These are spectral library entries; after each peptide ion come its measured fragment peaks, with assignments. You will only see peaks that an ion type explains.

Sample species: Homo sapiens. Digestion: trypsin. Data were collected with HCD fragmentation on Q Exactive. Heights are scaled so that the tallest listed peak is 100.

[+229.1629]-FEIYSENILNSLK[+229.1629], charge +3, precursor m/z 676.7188
120.081 / 3 imm. F
136.076 / 32 imm. Y
174.087 / 2 int(NS-CO)
189.087 / 6 int(SE-CO)
199.072 / 10 int(SE-H2O)
200.139 / 9 int(NI-CO)
202.083 / 6 int(NS)
217.082 / 14 int(SE)
223.108 / 2 int(YS-CO)
226.082 / 11 int(EN-H2O)
228.134 / 9 int(NI)
230.170 / 41 intact tag
233.092 / 6 int(YS-H2O)
244.093 / 8 int(EN)
251.102 / 4 int(YS)
297.156 / 6 int(LNS-H2O)
313.115 / 4 int(SEN-H2O)
315.167 / 4 int(LNS)
331.125 / 12 int(SEN)
336.716 / 3 y4-H2O(2+)
349.243 / 5 a1
359.250 / 2 y1-NH3
376.276 / 92 y1
377.239 / 12 b1
478.286 / 8 a2
489.360 / 47 y2
494.188 / 4 int(YSEN)
506.281 / 61 b2
558.381 / 6 y3-H2O
576.392 / 53 y3
591.370 / 13 a3
601.354 / 2 b3-H2O
619.365 / 90 b3
672.424 / 9 y4-H2O
673.409 / 24 y4-NH3
690.435 / 86 y4
754.434 / 9 a4
782.429 / 73 b4
785.509 / 5 y5-H2O
786.493 / 16 y5-NH3
803.519 / 40 y5
841.468 / 4 a5
851.450 / 27 b5-H2O
869.461 / 40 b5
916.603 / 2 y6
970.508 / 10 a6
980.493 / 13 b6-H2O
998.503 / 58 b6
1084.551 / 14 a7
1094.535 / 4 b7-H2O
1112.546 / 100 b7
1197.630 / 4 a8
1225.630 / 11 b8
Posterior probability: 99%

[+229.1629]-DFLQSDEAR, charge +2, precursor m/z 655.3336
120.081 / 11 imm. F
158.093 / 19 y1-NH3
175.119 / 54 y1
229.129 / 9 y2-NH3
230.170 / 100 intact tag
246.156 / 44 y2
298.104 / 3 int(DEA-H2O)
316.114 / 3 int(DEA)
317.203 / 8 a1
345.197 / 38 b1
375.198 / 42 y3
464.271 / 14 a2
492.266 / 28 b2
577.257 / 8 y5
577.354 / 3 a3
605.350 / 24 b3
733.407 / 16 b4
818.405 / 9 y7
820.438 / 4 b5
935.469 / 29 b6
965.469 / 23 y8
1064.511 / 12 b7
Posterior probability: 99%

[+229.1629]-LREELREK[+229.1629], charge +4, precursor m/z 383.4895
230.170 / 100 intact tag
250.181 / 5 b2(2+)
253.165 / 3 y2(2+)
315.259 / 3 a1
331.217 / 3 y3(2+)
343.254 / 9 b1
376.275 / 34 y1
379.223 / 18 b4(2+)
387.755 / 20 y4(2+)
487.307 / 4 y2-H2O
505.319 / 17 y2
578.334 / 4 b7(2+)
611.372 / 4 b3-NH3
Posterior probability: 99%

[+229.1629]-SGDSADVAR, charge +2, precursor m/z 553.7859
158.092 / 16 y1-NH3
175.119 / 79 y1
229.129 / 18 y2-NH3
230.170 / 64 intact tag
274.103 / 4 int(DSA)
289.207 / 5 a1
317.202 / 6 b1
345.224 / 67 y3
374.221 / 4 b2
443.224 / 6 y4-NH3
461.256 / 16 a3
471.239 / 4 b3-H2O
489.250 / 64 b3
576.282 / 16 b4
618.320 / 34 y6
647.319 / 17 b5
762.346 / 100 b6
861.413 / 15 b7
Posterior probability: 99%

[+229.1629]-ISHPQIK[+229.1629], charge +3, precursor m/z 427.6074
197.104 / 1 int(SH-CO)
198.124 / 9 int(PQ-CO)
225.098 / 2 int(SH)
226.118 / 36 int(PQ)
230.170 / 88 intact tag
284.176 / 3 b3(2+)
315.260 / 26 a1
332.702 / 2 b4(2+)
343.254 / 46 b1
349.226 / 8 y4-NH3(2+)
357.739 / 9 y4(2+)
359.249 / 2 y1-NH3
376.276 / 100 y1
396.732 / 2 b5(2+)
402.291 / 15 a2
412.276 / 19 b2-H2O
430.286 / 74 b2
489.359 / 78 y2
539.350 / 40 a3
549.334 / 10 b3-H2O
567.345 / 36 b3
600.392 / 36 y3-NH3
617.419 / 29 y3
714.472 / 13 y4
Posterior probability: 99%